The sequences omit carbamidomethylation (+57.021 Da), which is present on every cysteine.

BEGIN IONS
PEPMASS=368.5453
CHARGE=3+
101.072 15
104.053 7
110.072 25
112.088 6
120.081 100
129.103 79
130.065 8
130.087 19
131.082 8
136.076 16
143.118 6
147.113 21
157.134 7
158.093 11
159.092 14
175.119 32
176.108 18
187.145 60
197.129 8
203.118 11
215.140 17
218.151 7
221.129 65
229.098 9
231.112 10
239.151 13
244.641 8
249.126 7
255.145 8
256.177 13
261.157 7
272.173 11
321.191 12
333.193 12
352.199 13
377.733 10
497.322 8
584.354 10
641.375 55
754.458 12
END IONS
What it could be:
* TFTLGSKPPR (high)
Mods: none | Calculated mass: 1102.6135 Da | Backbone bonds with an ion: 7 of 9 | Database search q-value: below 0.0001 | Species: Neurospora crassa | Observed mass: 1102.614 Da
Matched peaks:
120.081: imm F
221.129: a2
187.145: internal TL-CO
641.375: y6
175.119: y1
215.140: internal TL
352.199: y3-NH3
321.191: y6++
754.458: y7
158.093: y1-NH3
272.173: y2
584.354: y5
231.112: b2-H2O
377.733: y7++
497.322: y4
255.145: y2-NH3
197.129: internal TL-H2O
249.126: b2
112.088: imm R-NH3

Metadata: The sample was prepared from Neurospora crassa. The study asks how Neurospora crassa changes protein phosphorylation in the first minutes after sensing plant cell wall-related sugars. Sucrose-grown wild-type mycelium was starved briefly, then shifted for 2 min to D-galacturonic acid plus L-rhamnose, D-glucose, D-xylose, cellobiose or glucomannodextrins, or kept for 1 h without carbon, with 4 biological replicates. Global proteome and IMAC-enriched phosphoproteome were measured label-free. Recorded for this sample: strain: FGSC 2489; genotype: wild type; medium: Vogel's salts, pre-grown on 2% sucrose; treatment: cellobiose; dose: 0.5%; time: 2 minute. Enzyme: trypsin. The peptides were measured on Q Exactive.